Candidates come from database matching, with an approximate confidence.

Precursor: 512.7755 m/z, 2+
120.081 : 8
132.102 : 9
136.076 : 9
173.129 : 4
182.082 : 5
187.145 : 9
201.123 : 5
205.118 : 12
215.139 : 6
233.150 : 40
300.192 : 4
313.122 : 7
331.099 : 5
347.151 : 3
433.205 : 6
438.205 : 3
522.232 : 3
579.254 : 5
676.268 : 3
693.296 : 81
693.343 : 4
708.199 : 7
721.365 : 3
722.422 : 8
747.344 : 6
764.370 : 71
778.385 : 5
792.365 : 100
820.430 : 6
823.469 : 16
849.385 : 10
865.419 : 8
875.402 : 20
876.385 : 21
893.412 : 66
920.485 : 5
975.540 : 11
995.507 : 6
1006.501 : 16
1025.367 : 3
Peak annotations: y2 at 205.12; y6 at 722.42; y7 at 823.47; b6 at 721.37; b7 at 820.43; imm. Y at 136.08
Peptide candidates:
1. NSTYRVVSV (confidence 90%)
Monoisotopic mass: 1023.5349 Da
Precursor mass error: +1.5 ppm
Bonds covered: 4 of 8
Observed mass: 1023.536 Da

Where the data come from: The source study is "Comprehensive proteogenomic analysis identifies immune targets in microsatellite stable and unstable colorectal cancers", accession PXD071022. The analysed material came from Homo sapiens. The sample: material: primary tumor tissue (colon); clinical group: colorectal adenocarcinoma; extract: HLA class I peptides (W6/32 immunoprecipitation). The peptides were analyzed without enzymatic digestion. Mass spectrometer used: Orbitrap Ascend.